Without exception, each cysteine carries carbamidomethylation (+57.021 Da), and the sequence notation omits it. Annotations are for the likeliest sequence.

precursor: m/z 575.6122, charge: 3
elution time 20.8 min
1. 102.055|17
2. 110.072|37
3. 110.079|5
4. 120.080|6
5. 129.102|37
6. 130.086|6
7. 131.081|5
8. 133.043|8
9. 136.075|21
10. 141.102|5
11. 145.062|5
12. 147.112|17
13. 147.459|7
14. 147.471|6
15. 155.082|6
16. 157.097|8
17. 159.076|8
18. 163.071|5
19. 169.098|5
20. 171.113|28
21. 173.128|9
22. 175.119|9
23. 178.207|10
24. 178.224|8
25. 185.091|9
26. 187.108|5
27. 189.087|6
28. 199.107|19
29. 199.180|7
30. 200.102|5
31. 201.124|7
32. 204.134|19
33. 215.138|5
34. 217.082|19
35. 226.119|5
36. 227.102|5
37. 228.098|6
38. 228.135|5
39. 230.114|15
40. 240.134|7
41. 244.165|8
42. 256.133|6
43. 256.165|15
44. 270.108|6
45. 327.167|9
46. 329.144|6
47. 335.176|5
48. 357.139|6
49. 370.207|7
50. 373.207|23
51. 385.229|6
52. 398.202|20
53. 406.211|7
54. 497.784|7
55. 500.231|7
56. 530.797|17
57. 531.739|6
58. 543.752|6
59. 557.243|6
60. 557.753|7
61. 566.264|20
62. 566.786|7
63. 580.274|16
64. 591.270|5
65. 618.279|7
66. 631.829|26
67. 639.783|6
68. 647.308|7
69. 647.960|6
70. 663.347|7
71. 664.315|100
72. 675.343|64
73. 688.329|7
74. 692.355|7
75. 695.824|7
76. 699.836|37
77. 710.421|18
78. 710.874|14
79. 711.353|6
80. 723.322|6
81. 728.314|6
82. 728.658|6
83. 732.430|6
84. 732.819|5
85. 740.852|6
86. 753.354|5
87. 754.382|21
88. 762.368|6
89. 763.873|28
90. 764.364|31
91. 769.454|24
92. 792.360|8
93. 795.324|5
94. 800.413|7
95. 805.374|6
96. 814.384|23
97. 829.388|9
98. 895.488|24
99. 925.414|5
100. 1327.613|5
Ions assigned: 110.072 immonium H, 129.102 y1-H2O, 130.086 y1-NH3, 133.043 immonium C(cam), 147.112 y1, 171.113 a2, 187.108 y2-NH3, 199.107 b2, 200.102 int(GAA), 204.134 y2, 226.119 int(PAG), 228.135 a3, 230.114 int(TGA), 240.134 int(AAP), 256.133 b3, 327.167 b4, 335.176 y3, 370.207 a5, 398.202 b5, 406.211 y4, 531.739 b12^2, 566.264 b13-H2O^2, 580.274 y12^2, 663.347 y7, 664.315 y14^2, 695.824 b16^2, 699.836 y15^2, 763.873 y17^2, 764.364 y17^2 isotope, 800.413 y8, 805.374 y18-H2O^2, 814.384 y18^2, 925.414 b11, 1327.613 y14
Assignment: PTGAAPAGCAAHSAVAMGK
ID confidence: firm
PTMs: only the fixed ones; Theoretical neutral mass: 1723.8134 Da; Precursor error: +0.8 ppm; Precursor neutral mass: 1723.815 Da; Cleavage: one end was not made by the enzyme; Stretches of unproven order: P6-A7, G8-A11, S13-V15

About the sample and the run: Conditions of this sample: run type: standard; material: synthetic tryptic peptide pool. Instrument: Orbitrap Fusion ETD (fragmentation by HCD). Source: synthetic peptides.